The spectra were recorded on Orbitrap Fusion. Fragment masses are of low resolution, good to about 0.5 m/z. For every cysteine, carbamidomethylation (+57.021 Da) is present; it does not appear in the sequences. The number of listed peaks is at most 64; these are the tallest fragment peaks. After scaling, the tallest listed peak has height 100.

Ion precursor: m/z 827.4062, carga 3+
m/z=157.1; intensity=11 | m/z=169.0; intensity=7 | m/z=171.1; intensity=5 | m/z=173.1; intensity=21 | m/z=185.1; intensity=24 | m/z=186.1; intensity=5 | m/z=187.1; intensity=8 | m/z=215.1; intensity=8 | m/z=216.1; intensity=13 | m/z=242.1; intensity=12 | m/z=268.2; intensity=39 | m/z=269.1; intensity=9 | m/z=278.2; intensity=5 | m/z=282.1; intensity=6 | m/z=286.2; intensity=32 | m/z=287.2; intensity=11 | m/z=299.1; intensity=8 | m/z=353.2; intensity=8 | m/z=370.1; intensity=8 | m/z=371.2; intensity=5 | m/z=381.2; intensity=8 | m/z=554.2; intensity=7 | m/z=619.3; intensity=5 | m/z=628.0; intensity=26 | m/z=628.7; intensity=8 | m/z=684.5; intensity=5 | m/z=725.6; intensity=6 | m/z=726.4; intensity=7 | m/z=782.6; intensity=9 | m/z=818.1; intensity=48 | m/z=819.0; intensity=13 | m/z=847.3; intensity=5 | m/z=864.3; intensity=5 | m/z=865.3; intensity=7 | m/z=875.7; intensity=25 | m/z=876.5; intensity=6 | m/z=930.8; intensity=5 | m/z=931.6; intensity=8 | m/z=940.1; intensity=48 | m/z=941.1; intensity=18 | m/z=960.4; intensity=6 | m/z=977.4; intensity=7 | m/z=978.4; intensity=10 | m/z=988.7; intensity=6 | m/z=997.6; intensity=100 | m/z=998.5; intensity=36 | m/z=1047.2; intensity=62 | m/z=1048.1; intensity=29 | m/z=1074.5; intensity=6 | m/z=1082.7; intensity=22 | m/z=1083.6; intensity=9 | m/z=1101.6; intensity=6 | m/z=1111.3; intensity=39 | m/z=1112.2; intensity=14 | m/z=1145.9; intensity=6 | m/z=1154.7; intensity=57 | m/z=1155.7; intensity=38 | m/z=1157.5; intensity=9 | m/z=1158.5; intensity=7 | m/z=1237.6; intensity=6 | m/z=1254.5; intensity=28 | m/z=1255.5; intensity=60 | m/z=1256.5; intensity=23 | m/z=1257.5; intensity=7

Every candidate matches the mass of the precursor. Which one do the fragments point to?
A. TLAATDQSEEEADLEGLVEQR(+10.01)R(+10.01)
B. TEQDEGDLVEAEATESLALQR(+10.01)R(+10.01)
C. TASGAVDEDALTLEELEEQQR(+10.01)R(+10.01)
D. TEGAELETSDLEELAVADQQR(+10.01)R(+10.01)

It is C, TASGAVDEDALTLEELEEQQR(+10.01)R(+10.01). How many b and y ions does each candidate match? 5 for A, 1 for B, 16 for C and 3 for D.

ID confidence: secure
Fragment assignments: 173.1 b2 | 185.1 y1 | 242.1 b3-H2O | 299.1 b4-H2O | 370.1 b5-H2O | 554.2 y8²⁺ | 782.6 y12²⁺ | 818.1 y13²⁺ | 865.3 y6 | 875.7 y14²⁺ | 940.1 y15²⁺ | 978.4 y7 | 988.7 y16-H2O²⁺ | 997.6 y16²⁺ | 1047.2 y17²⁺ | 1082.7 y18²⁺ | 1111.3 y19²⁺ | 1154.7 y20²⁺